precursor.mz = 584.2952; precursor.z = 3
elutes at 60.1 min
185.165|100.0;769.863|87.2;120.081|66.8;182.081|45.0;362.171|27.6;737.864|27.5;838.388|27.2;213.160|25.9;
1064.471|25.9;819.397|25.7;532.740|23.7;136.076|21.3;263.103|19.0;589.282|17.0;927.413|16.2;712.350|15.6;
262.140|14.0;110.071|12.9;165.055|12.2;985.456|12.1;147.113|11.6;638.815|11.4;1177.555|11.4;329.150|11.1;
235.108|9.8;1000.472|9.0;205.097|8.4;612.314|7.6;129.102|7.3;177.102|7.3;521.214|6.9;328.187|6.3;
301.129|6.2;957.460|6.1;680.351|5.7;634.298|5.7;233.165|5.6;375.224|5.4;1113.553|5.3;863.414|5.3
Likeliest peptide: LVDFVIHFM(+15.99)EEIDK [confident, 99%]
Calculated monoisotopic mass: 1749.8648 Da; Matched intensity: 76%; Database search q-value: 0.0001; Protein's organism: Homo sapiens; Order taken from the database: F8-E11
Identified fragments:
185.165: a2+
769.863: y12++
120.081: imm F
362.171: VDF internal
737.864: y12-CH4SO++
213.160: b2+
1064.471: y8+
819.397: y13++
532.740: y8++
263.103: DF internal
589.282: y9++
927.413: y7+
712.350: y11++
262.140: y2+
110.071: imm H
147.113: y1+
638.815: y10++
1177.555: y9+
235.108: DF-CO internal
1000.472: y8-CH4SO+
129.102: y1-H2O+
328.187: b3+
680.351: y11-CH4SO++
375.224: y3+
1113.553: y9-CH4SO+
863.414: y7-CH4SO+

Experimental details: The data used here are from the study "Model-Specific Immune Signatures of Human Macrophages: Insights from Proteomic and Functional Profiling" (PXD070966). The sample was prepared from Homo sapiens. Experimental condition: material: PBMC-derived macrophages; treatment: untreated; time: 48 h; medium: RPMI-1640 with 5% human serum and M-CSF. For digestion, trypsin was used. Recorded with HCD fragmentation (instrument: Orbitrap Exploris 480).